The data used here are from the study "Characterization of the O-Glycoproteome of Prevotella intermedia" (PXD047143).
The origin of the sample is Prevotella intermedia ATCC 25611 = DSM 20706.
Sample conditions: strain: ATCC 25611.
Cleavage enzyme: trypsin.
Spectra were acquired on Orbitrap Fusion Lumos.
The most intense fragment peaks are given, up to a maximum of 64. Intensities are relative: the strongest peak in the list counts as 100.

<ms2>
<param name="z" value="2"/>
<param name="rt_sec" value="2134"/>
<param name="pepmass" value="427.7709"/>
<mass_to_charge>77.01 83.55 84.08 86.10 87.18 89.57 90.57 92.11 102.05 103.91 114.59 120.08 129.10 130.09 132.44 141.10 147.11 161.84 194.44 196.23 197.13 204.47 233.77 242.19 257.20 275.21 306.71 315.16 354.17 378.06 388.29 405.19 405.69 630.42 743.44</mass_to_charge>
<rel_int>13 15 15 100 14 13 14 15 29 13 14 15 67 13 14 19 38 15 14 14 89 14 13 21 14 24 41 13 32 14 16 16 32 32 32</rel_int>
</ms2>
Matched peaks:
y1 +K: 147.11
y2 +K: 275.21
y3 +L: 388.29
y5 +EI: 630.42
b3 +[-17.0265]-QIE: 354.17
y1-H2O: 129.10
y1-NH3: 130.09
y2-H2O: 257.20
y5-H2O(2+): 306.71
a2: 197.13
int LK: 242.19
Imm-K-NH3: 84.08
Imm-L/I: 86.10
Imm-E: 102.05
Sequence: [-17.0265]-QIEILKK [high]
Formula: C40H71N9O11
Calculated mass: 853.5273 Da
Intensity explained: 61%
Bonds covered: 5 of 6
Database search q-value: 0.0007
Neutral mass: 853.527 Da
Order not shown by the fragments: Q1-I2